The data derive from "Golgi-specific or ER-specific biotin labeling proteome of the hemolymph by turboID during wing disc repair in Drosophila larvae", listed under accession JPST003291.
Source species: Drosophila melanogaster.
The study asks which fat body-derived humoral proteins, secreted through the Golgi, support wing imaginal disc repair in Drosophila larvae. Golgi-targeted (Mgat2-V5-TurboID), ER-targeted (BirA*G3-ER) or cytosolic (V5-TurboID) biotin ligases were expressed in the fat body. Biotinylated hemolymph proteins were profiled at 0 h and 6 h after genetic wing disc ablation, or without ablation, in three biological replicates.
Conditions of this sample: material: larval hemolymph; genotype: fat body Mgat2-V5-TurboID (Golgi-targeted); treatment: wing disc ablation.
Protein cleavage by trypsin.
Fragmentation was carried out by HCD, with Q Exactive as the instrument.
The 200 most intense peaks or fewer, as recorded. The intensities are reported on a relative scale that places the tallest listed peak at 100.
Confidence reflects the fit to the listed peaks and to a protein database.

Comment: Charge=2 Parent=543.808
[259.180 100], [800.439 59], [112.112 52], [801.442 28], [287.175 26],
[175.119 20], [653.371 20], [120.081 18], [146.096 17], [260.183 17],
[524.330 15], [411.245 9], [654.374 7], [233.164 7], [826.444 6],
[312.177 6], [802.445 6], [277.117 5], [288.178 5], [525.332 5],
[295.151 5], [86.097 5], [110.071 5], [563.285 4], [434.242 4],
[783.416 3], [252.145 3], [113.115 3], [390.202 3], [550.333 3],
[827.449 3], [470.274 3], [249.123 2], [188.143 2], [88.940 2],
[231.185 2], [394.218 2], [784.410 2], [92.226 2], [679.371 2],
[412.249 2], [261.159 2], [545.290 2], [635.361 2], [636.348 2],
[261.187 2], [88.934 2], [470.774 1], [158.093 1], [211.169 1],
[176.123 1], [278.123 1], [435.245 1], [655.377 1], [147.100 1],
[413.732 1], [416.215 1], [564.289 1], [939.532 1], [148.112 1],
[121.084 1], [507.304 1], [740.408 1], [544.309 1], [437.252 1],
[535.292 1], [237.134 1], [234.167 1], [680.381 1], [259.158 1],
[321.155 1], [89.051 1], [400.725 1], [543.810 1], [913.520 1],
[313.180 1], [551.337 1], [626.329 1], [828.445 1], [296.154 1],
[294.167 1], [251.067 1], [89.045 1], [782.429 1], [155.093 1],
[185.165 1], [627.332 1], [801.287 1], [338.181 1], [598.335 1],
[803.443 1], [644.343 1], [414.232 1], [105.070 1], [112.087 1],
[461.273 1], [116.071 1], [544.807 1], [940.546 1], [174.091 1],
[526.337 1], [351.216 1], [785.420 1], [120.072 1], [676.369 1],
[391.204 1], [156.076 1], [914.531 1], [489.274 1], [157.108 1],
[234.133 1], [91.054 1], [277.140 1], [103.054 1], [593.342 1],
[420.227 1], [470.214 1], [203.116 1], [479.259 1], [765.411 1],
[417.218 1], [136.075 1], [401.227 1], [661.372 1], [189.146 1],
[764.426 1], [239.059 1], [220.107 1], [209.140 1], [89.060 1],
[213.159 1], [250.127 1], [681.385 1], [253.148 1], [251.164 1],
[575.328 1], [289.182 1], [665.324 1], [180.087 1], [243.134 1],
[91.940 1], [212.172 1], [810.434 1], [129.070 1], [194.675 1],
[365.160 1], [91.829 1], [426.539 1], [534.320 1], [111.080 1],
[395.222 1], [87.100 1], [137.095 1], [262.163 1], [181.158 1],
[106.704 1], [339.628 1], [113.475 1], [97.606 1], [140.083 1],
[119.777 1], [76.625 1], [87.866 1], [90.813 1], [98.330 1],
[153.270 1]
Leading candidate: unknown